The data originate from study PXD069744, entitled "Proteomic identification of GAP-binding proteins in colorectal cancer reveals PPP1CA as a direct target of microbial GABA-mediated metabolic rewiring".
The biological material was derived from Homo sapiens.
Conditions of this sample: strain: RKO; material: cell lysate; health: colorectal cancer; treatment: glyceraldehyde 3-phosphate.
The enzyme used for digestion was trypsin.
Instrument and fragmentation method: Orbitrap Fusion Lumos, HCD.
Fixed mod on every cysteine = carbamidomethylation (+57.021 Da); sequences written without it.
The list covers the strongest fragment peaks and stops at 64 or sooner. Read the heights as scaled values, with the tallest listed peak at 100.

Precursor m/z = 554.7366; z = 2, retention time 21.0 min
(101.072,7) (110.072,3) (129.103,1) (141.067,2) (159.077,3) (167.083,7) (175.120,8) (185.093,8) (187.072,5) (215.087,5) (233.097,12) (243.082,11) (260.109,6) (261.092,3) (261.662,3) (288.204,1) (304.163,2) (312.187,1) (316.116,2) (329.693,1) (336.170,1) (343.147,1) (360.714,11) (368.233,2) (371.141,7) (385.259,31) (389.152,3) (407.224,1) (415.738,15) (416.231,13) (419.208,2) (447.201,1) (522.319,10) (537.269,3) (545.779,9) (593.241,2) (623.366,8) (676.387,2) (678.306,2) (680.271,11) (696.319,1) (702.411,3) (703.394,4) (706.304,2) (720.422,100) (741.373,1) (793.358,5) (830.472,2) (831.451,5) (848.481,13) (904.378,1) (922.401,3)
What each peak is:
m/z 175.120: y1 +R
m/z 304.163: y2 +E
m/z 593.241: y4 +CE
m/z 680.271: y5 +S
m/z 793.358: y6 +L
m/z 922.401: y7 +E
m/z 187.072: b2 +GE
m/z 316.116: b3 +E
m/z 159.077: a2
Proposed peptide: GEELSCEER 90%
Mods: only the fixed ones
Formula: C42H69N13O20S
Monoisotopic mass: 1107.4503 Da
Precursor error: +7.6 ppm
From protein: 14-3-3 protein sigma (SFN, P31947)
Residues: 33-41
Neutral mass: 1107.459 Da
Order not shown by the fragments: G1-E2, C6-E7